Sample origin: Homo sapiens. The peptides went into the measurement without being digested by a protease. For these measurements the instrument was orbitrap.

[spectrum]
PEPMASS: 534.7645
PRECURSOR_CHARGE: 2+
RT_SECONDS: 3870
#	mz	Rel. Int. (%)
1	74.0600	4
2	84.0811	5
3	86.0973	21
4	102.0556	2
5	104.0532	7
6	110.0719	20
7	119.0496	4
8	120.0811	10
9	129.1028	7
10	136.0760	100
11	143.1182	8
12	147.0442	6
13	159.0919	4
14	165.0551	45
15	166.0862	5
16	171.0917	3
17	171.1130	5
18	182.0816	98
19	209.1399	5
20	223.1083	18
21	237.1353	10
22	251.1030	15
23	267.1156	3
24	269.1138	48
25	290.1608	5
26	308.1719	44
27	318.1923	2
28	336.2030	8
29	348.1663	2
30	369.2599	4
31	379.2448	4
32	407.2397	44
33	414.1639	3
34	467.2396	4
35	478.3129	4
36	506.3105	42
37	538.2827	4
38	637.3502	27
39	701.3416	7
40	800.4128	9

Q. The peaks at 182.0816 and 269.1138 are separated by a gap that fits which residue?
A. Gap 87.0322: serine (S), residue mass 87.0320.

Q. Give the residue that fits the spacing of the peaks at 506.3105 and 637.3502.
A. The residue mass of methionine (M) is 131.0405, which matches the gap of 131.0397.

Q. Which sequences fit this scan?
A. AVHVVMYSY
How sure: 0.99

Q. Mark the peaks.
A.
136.0760 → imm. Y
182.0816 → y1
269.1138 → y2
308.1719 → b3
407.2397 → b4
506.3105 → b5
637.3502 → b6
110.0719 → imm. H
251.1030 → y2-H2O
237.1353 → VH internal
800.4128 → b7
336.2030 → VHV internal
143.1182 → a2
104.0532 → imm. M
209.1399 → VH-CO internal
171.1130 → b2
290.1608 → b3-H2O
379.2448 → a4
478.3129 → a5
414.1639 → y3-H2O

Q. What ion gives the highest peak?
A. Assignment for m/z 136.0760: imm. Y, i.e. the immonium ion of tyrosine.

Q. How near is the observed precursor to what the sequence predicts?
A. With a calculated m/z of 534.7628, the error comes to +3.2 ppm.

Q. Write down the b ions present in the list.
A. b2, b3, b4, b5, b6 and b7.